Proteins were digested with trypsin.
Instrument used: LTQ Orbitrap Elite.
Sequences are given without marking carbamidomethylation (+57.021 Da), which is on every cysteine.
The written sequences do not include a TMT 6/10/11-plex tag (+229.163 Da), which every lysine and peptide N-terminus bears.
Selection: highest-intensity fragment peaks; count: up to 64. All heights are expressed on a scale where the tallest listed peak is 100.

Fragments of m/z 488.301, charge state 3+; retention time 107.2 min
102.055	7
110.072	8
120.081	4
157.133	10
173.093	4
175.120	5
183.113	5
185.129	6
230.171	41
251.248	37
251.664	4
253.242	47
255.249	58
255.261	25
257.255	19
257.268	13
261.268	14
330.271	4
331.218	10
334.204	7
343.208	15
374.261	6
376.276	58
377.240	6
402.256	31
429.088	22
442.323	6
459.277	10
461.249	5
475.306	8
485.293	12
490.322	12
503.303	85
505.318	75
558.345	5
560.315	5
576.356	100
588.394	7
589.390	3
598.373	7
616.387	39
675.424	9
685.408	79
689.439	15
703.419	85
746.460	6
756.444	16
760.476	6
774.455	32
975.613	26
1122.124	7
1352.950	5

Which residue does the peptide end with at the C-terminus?
That is lysine (K).

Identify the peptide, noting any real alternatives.
  TATLSALAEK (confidence 99%)

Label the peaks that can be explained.
102.055 [imm. E] | 157.133 [internal-AL-CO] | 173.093 [internal-AT] | 185.129 [internal-AL] | 230.171 [cleaved tag] | 331.218 [b1] | 374.261 [a2] | 376.276 [y1] | 402.256 [b2] | 475.306 [a3] | 485.293 [b3-H2O] | 503.303 [b3] | 505.318 [y2] | 558.345 [y3-H2O] | 576.356 [y3] | 588.394 [a4] | 598.373 [b4-H2O] | 616.387 [b4] | 675.424 [a5] | 685.408 [b5-H2O] | 689.439 [y4] | 703.419 [b5] | 746.460 [a6] | 756.444 [b6-H2O] | 760.476 [y5] | 774.455 [b6]